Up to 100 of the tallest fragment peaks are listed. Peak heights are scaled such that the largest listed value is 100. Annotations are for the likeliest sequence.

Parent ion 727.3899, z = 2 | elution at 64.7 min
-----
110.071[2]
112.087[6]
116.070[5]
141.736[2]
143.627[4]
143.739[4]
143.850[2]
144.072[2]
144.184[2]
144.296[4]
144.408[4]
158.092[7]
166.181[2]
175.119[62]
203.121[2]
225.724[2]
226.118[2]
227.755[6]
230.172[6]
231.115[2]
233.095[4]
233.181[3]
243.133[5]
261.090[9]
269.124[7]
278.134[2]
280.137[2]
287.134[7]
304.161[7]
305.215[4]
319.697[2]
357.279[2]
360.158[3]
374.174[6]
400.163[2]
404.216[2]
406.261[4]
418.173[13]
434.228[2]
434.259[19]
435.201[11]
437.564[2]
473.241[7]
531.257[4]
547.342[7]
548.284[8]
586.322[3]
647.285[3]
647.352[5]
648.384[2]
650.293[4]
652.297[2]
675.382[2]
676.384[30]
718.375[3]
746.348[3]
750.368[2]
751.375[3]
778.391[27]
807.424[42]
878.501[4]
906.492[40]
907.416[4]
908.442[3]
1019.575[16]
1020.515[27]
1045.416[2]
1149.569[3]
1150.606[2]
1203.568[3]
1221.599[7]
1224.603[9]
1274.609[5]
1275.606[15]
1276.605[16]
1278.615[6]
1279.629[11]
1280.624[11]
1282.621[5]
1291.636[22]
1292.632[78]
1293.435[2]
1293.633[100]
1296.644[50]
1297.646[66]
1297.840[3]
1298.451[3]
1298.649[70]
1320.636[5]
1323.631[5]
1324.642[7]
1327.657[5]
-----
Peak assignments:
mz,ion
175.119,y1 +R
304.161,y2 +E
435.201,y3 +M
548.284,y4 +I
647.352,y5 +V
778.391,y6 +M
1020.515,y8 +IE
434.259,b1 +(tmtpro)-E
547.342,b2 +I
676.384,b3 +E
807.424,b4 +M
906.492,b5 +V
1019.575,b6 +I
1150.606,b7 +M
158.092,y1-NH3
287.134,y2-NH3
418.173,y3-NH3
531.257,y4-NH3
406.261,a1
648.384,a3
878.501,a5
718.375,p-H2O^2+
360.158,int EMV
374.174,int IEM
473.241,int IEMV
112.087,Imm-R-NH3
305.215,cleaved tag
Match: (tmtpro)-EIEMVIMER - 0.99
Elemental formula: C56[13C]7H109N13[15N]2O19S2
Precursor error: +0.8 ppm
Explained intensity: 37%
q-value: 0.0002
Organism: Homo sapiens

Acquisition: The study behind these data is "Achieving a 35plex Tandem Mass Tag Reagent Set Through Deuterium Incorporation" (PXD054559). Sample species: Homo sapiens. Experimental condition: material: cells. The digestion used trypsin. Ion dissociation was performed by HCD.